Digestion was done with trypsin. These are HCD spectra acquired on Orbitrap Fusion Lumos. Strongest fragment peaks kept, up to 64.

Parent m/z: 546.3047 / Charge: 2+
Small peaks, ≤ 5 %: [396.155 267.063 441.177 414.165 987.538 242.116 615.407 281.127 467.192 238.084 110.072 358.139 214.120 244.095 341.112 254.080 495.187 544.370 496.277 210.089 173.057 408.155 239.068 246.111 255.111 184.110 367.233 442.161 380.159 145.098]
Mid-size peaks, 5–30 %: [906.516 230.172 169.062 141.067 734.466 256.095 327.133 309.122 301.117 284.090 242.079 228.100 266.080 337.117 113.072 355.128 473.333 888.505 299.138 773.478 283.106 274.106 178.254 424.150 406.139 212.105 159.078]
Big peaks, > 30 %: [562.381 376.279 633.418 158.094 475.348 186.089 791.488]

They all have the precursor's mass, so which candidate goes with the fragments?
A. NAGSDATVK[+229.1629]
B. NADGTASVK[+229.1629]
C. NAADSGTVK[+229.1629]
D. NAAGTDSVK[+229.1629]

Select B (NADGTASVK[+229.1629]).

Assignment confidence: near certain
Peak identities: y1 = 376.28, y2 = 475.35, y3 = 562.38, y4 = 633.42, y5 = 734.47, y6 = 791.49, y7 = 906.52, b2 = 186.09, b3 = 301.12, b4 = 358.14, y3-H2O = 544.37, y4-H2O = 615.41, y6-H2O = 773.48, y7-H2O = 888.51, b2-NH3 = 169.06, b3-H2O = 283.11, b3-NH3 = 284.09, b4-NH3 = 341.11, b5-H2O = 441.18, b5-NH3 = 442.16, a2 = 158.09, internal GT-H2O = 141.07, internal GT = 159.08, internal DG = 173.06, internal ADG = 244.10, internal DGT-H2O = 256.10, internal DGT = 274.11, tag ion = 230.17